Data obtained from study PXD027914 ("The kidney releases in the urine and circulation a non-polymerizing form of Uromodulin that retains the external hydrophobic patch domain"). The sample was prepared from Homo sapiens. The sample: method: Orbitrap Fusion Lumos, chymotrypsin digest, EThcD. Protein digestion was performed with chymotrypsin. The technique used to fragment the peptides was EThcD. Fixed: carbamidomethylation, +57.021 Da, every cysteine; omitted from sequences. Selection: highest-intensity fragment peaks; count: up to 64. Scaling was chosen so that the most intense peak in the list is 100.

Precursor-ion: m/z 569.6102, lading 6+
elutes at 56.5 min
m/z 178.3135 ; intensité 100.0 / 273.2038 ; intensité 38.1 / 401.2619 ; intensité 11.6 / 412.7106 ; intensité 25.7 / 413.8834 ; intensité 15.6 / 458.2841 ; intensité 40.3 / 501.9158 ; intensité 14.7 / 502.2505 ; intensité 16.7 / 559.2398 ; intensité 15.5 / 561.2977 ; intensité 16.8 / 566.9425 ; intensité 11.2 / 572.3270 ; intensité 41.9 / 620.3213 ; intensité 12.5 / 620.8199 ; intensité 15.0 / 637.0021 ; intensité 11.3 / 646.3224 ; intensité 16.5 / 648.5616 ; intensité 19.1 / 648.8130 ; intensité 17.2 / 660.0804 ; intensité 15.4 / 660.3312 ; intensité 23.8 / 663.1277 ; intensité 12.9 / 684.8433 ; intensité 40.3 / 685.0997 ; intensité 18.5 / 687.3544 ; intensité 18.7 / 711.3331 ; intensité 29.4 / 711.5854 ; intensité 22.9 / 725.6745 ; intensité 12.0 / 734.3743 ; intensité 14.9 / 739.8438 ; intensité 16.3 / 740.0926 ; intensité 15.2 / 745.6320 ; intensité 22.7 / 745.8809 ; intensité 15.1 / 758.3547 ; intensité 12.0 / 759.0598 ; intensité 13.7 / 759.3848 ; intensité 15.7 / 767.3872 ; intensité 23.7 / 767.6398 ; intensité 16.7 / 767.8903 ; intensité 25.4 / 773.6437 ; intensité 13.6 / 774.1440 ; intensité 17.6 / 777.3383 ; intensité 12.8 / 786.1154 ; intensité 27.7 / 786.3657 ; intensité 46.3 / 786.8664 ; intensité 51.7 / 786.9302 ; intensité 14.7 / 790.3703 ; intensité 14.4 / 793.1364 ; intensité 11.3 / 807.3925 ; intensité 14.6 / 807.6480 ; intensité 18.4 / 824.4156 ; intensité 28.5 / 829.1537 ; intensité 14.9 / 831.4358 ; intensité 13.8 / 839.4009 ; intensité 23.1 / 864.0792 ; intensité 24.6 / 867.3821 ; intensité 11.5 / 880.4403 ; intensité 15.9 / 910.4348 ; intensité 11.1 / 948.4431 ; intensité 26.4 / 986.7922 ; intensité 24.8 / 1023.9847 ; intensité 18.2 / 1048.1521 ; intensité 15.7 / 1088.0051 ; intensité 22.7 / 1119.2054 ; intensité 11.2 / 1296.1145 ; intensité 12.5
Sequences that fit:
- RVQGNDHSATRERRLDYQEGPPGVEISCW	probable
Modified residues: only the fixed ones; Precursor error: +1.4 ppm; Share of listed intensity explained: 30%; Protein: Inter-alpha-trypsin inhibitor heavy chain H4 (ITIH4, Q14624); Position in protein: 898-926; Organism: Homo sapiens; Neutral mass: 3411.618 Da; Stretches of unproven order: R1-V2, S8-R11, R13-D16, Y17-G23, V24-W29
Matched peaks:
m/z 572.3270: c5
m/z 684.8433: c12^2
m/z 458.2841: c4
m/z 273.2038: c2
m/z 824.4156: c7
m/z 412.7106: c7^2
m/z 864.0792: z22^3
m/z 1088.0051: z18^2
m/z 687.3544: c6
m/z 413.8834: c11^3
m/z 620.8199: c11^2 13C
m/z 807.3925: b7
m/z 777.3383: z6
m/z 620.3213: c11^2
m/z 725.6745: z18^3
m/z 401.2619: c3
m/z 637.0021: c16^3
m/z 910.4348: c8-H